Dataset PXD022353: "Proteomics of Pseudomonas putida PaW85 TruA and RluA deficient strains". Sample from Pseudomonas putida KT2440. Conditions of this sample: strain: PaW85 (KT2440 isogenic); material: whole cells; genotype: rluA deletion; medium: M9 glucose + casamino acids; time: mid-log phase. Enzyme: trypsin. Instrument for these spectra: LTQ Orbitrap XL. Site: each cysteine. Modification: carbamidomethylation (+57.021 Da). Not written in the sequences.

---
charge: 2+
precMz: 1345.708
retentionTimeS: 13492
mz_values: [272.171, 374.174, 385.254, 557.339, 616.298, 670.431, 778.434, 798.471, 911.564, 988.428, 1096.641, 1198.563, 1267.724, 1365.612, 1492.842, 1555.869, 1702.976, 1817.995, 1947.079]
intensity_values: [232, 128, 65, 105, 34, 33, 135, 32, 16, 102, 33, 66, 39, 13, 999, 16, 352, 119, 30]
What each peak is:
mz,ion
272.171,y(2)
385.254,y(3)
557.339,y(5)
798.471,y(7)
911.564,y(8)
1267.724,y(12)
1492.842,y(14)
1702.976,y(16)
1817.995,y(17)
374.174,b(3)
616.298,b(5)
988.428,b(8)
1198.563,b(10)
Rank 1: MIELEQEDPIPQGDLALQITALPR
Chance of being right: 99%
Modified residues: none; Chemical formula: C118H196N30O39S; Calculated monoisotopic mass: 2689.3997 Da; Intensity explained: 90%; Cleavages seen: 11 of 23; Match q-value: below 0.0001; Taxon: Pseudomonas putida; Measured neutral mass: 2689.401 Da